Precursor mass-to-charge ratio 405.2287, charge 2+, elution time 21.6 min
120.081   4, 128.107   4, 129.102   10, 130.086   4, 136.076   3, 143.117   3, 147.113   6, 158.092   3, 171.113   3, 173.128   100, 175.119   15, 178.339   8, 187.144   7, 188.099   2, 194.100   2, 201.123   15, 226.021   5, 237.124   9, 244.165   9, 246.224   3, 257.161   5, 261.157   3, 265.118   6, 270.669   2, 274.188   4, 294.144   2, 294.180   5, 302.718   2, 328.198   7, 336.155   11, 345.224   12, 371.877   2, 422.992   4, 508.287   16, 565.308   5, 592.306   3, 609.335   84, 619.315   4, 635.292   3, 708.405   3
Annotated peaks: y1 (175.119), y2 (274.188), y3 (345.224), y4 (508.287), y5 (609.335), y6 (708.405), b2 (201.123), y1-NH3 (158.092), y2-NH3 (257.161), y3-NH3 (328.198), y5-NH3 (592.306), a2 (173.128), internal AV-CO (143.117), internal AV (171.113), internal TY-CO (237.124), internal TY (265.118), internal TYA (336.155), immonium Y (136.076)
Proposed peptides: {"TVTYAVR": "secure"}
PTMs: none | Formula: C36H60N10O11 | Theoretical neutral mass: 808.4443 Da | Precursor error: -1.8 ppm | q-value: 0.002 | Neutral mass: 808.443 Da

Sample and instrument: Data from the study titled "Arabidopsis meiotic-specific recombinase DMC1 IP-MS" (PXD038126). The material is from Arabidopsis thaliana. The sample: treatment: anti-FLAG immunoprecipitation. Digestion of the proteins employed trypsin. MS instrument: Orbitrap Fusion Lumos | fragmentation: HCD.